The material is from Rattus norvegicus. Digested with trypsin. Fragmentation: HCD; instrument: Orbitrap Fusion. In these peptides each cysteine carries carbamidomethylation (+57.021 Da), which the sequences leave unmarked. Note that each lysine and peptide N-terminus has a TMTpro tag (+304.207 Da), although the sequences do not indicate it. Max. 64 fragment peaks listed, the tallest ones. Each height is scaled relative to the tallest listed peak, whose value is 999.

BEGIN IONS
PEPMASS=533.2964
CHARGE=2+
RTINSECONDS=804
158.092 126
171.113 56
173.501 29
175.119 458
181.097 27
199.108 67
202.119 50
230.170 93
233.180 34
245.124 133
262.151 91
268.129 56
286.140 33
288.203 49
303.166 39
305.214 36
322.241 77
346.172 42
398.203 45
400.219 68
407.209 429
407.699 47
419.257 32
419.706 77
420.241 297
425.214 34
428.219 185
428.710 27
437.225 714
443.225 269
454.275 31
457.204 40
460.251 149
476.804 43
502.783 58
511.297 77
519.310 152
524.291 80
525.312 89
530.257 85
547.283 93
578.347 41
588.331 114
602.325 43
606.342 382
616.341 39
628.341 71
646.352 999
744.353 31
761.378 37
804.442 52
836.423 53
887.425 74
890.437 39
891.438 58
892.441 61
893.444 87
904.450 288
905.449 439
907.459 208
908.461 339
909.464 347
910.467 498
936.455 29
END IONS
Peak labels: 175.119 y1, 262.151 y2, 460.251 y4, 547.283 y5, 646.352 y6, 420.241 b1, 519.310 b2, 606.342 b3, 804.442 b5, 158.092 y1-NH3, 245.124 y2-NH3, 346.172 y3-NH3, 443.225 y4-NH3, 530.257 y5-NH3, 628.341 y6-H2O, 588.331 b3-H2O, 578.347 a3, 524.291 prec-H2O++, 171.113 int(PT-CO), 181.097 int(PT-H2O), 199.108 int(PT), 268.129 int(SPT-H2O), 286.140 int(SPT), 305.214 tag ion
Leading candidate: DVSPTSR
Confidence in the match: probable, 90%
Share of listed intensity explained: 44% | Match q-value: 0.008 | Protein match: Cortactin-binding protein 2 (Cttnbp2, Q2IBD4) | Location: 470-476 | Protein's organism: Rattus norvegicus | Residues whose order the peaks leave open: P4-T5